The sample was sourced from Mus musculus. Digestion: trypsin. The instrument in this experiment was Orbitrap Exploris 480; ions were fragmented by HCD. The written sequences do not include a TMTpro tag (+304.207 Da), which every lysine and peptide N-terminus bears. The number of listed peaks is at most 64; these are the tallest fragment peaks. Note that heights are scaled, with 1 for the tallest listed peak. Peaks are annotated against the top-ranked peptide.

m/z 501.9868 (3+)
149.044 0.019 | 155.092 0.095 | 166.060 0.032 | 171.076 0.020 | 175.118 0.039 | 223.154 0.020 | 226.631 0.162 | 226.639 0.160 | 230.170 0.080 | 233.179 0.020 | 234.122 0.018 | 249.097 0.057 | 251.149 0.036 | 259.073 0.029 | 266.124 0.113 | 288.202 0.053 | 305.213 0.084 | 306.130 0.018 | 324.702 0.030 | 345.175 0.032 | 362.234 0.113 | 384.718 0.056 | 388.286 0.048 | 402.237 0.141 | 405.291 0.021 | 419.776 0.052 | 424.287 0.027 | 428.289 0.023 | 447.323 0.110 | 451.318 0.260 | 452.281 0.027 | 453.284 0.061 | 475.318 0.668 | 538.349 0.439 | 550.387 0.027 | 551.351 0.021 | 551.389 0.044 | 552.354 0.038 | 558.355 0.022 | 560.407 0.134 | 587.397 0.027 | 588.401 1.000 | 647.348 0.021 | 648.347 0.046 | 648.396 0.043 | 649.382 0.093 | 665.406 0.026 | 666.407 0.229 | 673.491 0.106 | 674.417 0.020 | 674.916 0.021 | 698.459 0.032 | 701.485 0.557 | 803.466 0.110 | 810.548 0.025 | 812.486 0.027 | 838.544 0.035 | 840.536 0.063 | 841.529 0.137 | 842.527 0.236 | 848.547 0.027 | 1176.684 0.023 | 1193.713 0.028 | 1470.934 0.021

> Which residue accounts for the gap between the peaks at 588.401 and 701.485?
It works out to 113.084, which fits leucine or isoleucine (L/I) (residue mass 113.084).

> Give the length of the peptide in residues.
8 residues in total.

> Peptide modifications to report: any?
No.

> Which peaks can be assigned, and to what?
451.318,y1
538.349,y2
666.407,y3
803.466,y4
402.237,y4(2+)
362.234,b1
475.318,b2
588.401,b3
701.485,b4
838.544,b5
419.776,b5(2+)
648.396,y3-H2O
649.382,y3-NH3
324.702,y3-H2O(2+)
447.323,a2
560.407,a3
673.491,a4
810.548,a5
223.154,internal IH-CO
251.149,internal IH
266.124,internal HQ
305.213,whole tag

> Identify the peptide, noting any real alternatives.
GLLIHQSK (very strong, 99%)

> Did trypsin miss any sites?
Zero missed sites.